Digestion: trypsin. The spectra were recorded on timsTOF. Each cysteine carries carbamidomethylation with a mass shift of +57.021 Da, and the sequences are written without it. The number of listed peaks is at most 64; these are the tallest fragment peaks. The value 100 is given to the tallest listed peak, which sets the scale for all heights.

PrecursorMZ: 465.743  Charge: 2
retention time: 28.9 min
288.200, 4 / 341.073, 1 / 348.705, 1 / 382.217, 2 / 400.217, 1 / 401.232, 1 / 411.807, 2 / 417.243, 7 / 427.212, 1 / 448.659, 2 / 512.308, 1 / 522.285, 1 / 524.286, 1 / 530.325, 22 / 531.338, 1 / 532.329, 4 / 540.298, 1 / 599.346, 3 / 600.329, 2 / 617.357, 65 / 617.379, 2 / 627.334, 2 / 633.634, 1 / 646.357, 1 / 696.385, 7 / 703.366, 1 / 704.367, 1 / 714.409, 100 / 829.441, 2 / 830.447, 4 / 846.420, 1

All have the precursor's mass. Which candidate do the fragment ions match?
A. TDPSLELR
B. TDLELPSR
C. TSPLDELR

TDPSLELR (A).

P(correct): 99%
Assignments: 288.200 is y2; 348.705 is y6-18^2; 400.217 is y3-17; 417.243 is y3; 530.325 is y4; 540.298 is int(PSLEL); 599.346 is y5-18; 600.329 is y5-17; 617.357 is y5; 714.409 is y6; 829.441 is y7